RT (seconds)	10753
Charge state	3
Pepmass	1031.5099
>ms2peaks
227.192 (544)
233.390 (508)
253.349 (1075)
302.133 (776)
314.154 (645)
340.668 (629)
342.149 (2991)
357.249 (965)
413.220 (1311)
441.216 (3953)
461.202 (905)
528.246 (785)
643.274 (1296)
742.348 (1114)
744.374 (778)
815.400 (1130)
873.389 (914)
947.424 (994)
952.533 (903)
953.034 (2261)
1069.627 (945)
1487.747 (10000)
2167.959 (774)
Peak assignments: 357.249 is y3 +PKL | 815.400 is y7 | 1487.747 is y13 | 744.374 is y13^2 | 342.149 is b3 +[Gln->pyro-Glu]-QMV | 441.216 is b4 +V | 528.246 is b5 +S | 643.274 is b6 +D | 742.348 is b7 +V | 873.389 is b8 +M | 314.154 is a3 | 413.220 is a4 | 302.133 is int(VSD) | 461.202 is int(PAYE)
Interpretation: [Gln->pyro-Glu]-QMVVSDVMEEFLTIPAYEVLC[Carbamidomethyl]NPSPKL
How sure: probable, 90%
PTMs: cyclisation to pyroglutamate on the N-terminus and carbamidomethylation on C21; Chemical formula: C139H218N30O43S3; Calculated mass: 3091.4956 Da; Precursor mass error: +4.0 ppm; Matched intensity: 76%; Backbone bonds with an ion: 9 of 26; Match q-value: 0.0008; Source protein: Malate synthase (NEMVEDRAFT_v1g160432, A7RM90); Taxon: Nematostella vectensis; Observed mass: 3091.508 Da

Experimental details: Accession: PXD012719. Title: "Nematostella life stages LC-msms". Sample source (organism): Nematostella vectensis. The digestion used trypsin. Fragmentation by HCD; spectra measured on Q Exactive.